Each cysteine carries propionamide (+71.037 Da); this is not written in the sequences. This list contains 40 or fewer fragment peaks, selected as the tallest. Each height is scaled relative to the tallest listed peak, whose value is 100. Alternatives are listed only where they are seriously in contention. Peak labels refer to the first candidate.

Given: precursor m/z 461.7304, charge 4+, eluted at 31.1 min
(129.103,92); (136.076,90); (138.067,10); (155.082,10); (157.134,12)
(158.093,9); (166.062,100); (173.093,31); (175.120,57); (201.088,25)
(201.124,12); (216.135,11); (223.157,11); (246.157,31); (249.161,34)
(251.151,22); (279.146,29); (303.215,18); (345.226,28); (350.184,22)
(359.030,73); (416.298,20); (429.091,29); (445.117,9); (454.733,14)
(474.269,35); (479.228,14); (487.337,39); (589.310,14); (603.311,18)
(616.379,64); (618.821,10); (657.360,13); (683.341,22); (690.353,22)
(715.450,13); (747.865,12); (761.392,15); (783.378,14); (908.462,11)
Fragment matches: y1 +R at 175.120 | y2 +A at 246.157 | y3 +V at 345.226 | y4 +E at 474.269 | y5 +E at 603.311 | y10^2 at 618.821 | y11^2 +E at 683.341 | y12^2 +E at 747.865 | y13^2 +A at 783.378 | b1 +[Formyl]-H at 166.062 | b2 +I at 279.146 | b3 +A at 350.184 | b4 +E at 479.228 | y1-NH3 at 158.093 | a1 at 138.067 | a2 at 251.151 | int AE-CO at 173.093 | int AE at 201.088 | imm. Y at 136.076
Likeliest peptide: [Formyl]-HIAEEADRKYEEVAR
Estimated probability: 0.85
Other candidates: something else - 0.15
PTMs: formylation on the N-terminus; Elemental formula: C78H122N24O28; Calculated mass: 1842.8860 Da; Error: +3.5 ppm; Intensity explained: 52%; Bond coverage: 10 of 14; Neutral mass: 1842.892 Da

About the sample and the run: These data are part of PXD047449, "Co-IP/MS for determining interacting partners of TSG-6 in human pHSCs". Organism(s): Homo sapiens. Recorded for this sample: material: primary hepatic stellate cells; treatment: recombinant His-tagged TSG-6; time: 2 h; extract: anti-His tag co-immunoprecipitation. Protease used: trypsin. Instrument used: Orbitrap Fusion. Fragmentation used: HCD.